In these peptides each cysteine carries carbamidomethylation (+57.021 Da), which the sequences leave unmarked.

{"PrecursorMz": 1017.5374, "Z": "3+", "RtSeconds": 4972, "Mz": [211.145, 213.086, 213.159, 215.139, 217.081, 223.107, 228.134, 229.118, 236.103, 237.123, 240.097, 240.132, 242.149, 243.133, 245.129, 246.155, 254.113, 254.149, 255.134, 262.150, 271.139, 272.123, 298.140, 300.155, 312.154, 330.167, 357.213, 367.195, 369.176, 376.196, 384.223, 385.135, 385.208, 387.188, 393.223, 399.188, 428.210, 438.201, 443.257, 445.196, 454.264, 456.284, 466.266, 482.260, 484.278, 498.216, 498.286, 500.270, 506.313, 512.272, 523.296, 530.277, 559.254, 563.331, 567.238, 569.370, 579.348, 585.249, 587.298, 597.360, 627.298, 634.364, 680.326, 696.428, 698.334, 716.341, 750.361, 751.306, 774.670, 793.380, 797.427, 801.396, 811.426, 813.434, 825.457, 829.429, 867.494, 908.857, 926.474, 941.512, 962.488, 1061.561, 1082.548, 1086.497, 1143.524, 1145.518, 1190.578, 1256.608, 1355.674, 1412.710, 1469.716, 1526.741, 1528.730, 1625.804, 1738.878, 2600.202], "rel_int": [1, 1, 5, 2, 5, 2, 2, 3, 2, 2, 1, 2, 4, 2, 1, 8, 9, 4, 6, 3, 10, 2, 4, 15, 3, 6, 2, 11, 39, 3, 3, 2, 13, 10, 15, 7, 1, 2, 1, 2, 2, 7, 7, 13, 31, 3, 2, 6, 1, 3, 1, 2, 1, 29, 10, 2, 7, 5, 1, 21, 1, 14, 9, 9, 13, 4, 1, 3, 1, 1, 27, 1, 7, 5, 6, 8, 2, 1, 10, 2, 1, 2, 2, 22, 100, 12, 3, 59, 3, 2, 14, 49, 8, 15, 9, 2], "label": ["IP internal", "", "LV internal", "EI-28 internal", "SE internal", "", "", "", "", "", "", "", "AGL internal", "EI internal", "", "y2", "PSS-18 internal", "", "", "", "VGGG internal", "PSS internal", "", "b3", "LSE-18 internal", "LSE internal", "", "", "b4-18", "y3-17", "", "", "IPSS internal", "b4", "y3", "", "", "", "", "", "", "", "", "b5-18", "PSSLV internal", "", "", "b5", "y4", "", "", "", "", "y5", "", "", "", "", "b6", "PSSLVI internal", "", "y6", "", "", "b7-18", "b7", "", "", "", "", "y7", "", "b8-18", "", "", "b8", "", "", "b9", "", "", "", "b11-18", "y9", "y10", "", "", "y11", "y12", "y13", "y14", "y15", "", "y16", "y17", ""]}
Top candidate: DALSLSEIPSSLVIVGGGVIGCEYAGLFAR
Est. probability: 99%
Formula: C136H220N34O43S
Mass error: +3.6 ppm
Matched intensity: 77%
Cleavages seen: 22 of 29

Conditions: Recorded for this sample: organism: Bacillus sp. Digestion protease: trypsin.